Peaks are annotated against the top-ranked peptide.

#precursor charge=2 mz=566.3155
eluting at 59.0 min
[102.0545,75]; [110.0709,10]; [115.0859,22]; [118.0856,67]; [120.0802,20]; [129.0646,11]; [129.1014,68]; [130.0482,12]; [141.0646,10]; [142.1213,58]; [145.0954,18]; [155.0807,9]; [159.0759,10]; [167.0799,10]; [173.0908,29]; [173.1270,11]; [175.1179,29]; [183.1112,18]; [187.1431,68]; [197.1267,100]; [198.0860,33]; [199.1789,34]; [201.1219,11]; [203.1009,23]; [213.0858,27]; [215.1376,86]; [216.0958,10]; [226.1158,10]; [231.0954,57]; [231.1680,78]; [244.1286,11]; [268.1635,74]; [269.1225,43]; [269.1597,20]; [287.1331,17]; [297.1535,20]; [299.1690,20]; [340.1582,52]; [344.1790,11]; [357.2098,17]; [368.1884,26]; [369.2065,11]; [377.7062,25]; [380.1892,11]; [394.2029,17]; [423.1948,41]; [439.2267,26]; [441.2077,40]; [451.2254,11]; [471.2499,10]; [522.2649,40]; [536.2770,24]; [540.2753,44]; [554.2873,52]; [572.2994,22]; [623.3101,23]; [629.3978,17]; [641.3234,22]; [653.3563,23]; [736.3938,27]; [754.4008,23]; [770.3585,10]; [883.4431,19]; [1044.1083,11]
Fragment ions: 118.09 = y1 | 231.17 = y2 | 215.14 = b2 | 357.21 = b4 | 471.25 = b6 | 572.30 = b7 | 197.13 = b2-H2O | 268.16 = b3-H2O | 554.29 = b7-H2O | 653.36 = b8-H2O | 754.40 = b9-H2O | 883.44 = b10-H2O | 187.14 = a2 | 198.09 = internal-GGT-H2O | 216.10 = internal-GGT | 226.12 = internal-TAA-H2O | 244.13 = internal-TAA | 287.13 = internal-AGGT | 344.18 = internal-TEL | 102.05 = Imm-E
Possible peptides:
  ITAAGGTVTELV	0.99
Mods: none; Precursor error: -1.6 ppm; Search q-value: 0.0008; Taxon: Streptomyces coelicolor; Neutral mass: 1130.616 Da

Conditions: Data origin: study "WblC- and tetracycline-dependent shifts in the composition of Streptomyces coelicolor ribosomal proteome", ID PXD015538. The specimen is from Streptomyces coelicolor A3(2). Recorded for this sample: strain: A3(2); material: 70S ribosome fraction; genotype: wild type; treatment: untreated. Digestion was done with trypsin. Mass spectrometer Q Exactive, fragmentation HCD.